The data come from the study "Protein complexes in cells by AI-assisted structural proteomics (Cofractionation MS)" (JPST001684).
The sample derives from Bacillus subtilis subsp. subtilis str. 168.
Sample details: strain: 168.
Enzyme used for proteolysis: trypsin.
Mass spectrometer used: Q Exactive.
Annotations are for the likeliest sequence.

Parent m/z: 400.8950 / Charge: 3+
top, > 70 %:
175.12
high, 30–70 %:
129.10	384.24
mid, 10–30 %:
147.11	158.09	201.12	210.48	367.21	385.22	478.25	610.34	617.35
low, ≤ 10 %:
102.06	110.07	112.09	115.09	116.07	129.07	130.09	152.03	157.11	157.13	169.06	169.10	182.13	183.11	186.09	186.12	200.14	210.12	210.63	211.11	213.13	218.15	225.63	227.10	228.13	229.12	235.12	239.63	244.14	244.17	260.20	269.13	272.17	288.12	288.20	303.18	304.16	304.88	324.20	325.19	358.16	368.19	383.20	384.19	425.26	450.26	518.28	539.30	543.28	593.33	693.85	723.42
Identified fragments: 175.12 [y1+ +R], 288.20 [y2+ +L], 425.26 [y3+ +H], 213.13 [y3++], 539.30 [y4+ +N], 610.34 [y5+ +A], 723.42 [y6+ +I], 244.14 [b2+ +SR], 478.25 [b4+ +PH], 239.63 [b4++], 157.11 [y1-H2O+], 158.09 [y1-NH3+], 450.26 [a4+], 110.07 [immonium H], 112.09 [immonium R-NH3]
Call: SRPHIANHLR
Confidence: confident
Molecular formula: C51H85N21O13 | Precursor mass error: -0.3 ppm | Bond coverage: 7 of 9 | Source protein: Stage 0 sporulation protein J (spo0J, P26497) | Position in protein: 148-157 | Taxon: Bacillus subtilis | Residues whose order the peaks leave open: S1-R2, P3-H4